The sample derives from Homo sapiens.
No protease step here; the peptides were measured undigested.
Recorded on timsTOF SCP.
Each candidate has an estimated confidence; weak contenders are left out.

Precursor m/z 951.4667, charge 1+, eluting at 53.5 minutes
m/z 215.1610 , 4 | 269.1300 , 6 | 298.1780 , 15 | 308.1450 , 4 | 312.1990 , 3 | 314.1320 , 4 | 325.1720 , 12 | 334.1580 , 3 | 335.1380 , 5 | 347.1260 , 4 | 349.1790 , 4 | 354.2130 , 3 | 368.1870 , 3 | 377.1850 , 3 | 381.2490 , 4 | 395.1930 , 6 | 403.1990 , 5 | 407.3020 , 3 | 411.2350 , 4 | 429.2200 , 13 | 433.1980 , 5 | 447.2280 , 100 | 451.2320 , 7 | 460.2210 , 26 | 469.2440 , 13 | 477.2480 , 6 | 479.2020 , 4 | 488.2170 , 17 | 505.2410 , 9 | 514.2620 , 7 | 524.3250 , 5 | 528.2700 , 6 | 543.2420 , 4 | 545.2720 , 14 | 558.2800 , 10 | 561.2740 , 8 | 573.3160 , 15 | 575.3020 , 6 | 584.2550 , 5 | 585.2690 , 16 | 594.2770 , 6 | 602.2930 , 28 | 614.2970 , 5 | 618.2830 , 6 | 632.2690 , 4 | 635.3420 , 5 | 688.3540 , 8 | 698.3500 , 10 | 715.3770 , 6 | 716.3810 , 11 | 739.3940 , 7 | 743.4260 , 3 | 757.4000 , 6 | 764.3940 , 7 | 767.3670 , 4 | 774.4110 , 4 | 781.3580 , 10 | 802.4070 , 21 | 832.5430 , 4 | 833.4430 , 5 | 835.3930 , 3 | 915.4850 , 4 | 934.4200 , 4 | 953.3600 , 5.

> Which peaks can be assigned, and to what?
y4 at 447.2280, y5 at 561.2740, y6 at 618.2830, y7 at 781.3580, b5 at 505.2410, b6 at 602.2930, b7 at 715.3770, b8 at 802.4070, y4-H2O at 429.2200, b5-NH3 at 488.2170, b6-NH3 at 585.2690, b7-NH3 at 698.3500, a5 at 477.2480, a8 at 774.4110, parent-NH3 at 934.4200, internal PLS at 298.1780, internal YGN at 335.1380

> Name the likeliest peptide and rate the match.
{"GLYGNPLSM": 0.99}

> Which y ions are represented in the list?
y4, y5, y6 and y7.

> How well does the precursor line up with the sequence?
+6.6 ppm, based on a calculated m/z of 951.4604.